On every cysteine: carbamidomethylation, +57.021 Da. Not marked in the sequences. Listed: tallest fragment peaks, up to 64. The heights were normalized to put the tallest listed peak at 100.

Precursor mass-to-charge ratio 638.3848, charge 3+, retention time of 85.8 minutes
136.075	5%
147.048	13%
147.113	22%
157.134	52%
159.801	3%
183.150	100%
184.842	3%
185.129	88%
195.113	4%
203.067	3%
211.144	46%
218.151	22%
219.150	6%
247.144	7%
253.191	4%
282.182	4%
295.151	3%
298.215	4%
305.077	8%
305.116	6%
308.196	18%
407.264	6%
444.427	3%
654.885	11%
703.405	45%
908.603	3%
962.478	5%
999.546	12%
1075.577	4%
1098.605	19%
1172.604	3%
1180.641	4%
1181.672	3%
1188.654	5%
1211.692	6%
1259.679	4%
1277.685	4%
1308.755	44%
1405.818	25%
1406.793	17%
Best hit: LALPIPPIVLQYEIIAK plus a sodium ion in place of a proton (+21.982 Da), site not determined [0.90]
Source protein: phosphoserine transaminase (SMACR_04494, A0A8S9A163); Protein positions: 281-297; Precursor neutral mass: 1912.133 Da
Assigned peaks:
147.113 y1
218.151 y2
999.546 y8
1098.605 y9
1211.692 y10
1308.755 y11
654.885 y11++
1405.818 y12
703.405 y12++
185.129 b2
298.215 b3
157.134 a2
183.150 int. LP-CO
195.113 int. PP
211.144 int. LP
282.182 int. ALP
308.196 int. PIP
407.264 int. PPIV
136.075 imm(Y)

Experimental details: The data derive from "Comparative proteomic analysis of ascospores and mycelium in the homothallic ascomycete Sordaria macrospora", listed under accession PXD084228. Sample organism: Sordaria macrospora. Experimental condition: genotype: wild type; medium: SWG medium. Peptides were generated by digestion with trypsin. Fragment spectra were generated by HCD and measured on Q Exactive HF.